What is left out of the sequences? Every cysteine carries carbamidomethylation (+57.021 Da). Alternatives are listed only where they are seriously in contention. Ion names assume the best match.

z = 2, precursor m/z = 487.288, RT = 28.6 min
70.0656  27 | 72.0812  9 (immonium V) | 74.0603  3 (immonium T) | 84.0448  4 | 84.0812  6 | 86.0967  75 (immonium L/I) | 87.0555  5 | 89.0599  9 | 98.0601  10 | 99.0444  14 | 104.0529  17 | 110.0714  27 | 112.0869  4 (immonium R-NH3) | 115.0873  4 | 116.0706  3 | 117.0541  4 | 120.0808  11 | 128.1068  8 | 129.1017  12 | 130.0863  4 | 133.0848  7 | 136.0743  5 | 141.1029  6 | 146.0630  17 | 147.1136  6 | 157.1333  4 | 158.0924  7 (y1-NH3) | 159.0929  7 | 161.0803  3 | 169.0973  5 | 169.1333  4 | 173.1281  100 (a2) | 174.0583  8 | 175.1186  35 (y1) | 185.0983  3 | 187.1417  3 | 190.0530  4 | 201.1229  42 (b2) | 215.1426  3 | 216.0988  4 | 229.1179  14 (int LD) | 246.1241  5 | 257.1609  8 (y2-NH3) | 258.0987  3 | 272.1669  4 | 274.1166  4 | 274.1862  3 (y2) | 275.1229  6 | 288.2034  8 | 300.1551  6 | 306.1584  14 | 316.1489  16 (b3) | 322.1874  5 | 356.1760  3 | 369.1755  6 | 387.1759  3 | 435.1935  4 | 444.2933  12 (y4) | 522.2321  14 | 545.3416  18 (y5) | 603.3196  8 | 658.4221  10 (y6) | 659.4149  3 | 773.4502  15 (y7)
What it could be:
#1 SLDLTGIVR | 99%
Monoisotopic mass: 972.5604 Da | Explained intensity: 52% | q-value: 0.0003 | Species: Mus musculus | Stretches of unproven order: S1-L2, G6-I7

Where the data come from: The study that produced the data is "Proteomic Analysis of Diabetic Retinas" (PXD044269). This sample is of Mus musculus origin. Proteolysis was carried out with trypsin. Spectra were recorded on LTQ Orbitrap Velos using HCD fragmentation.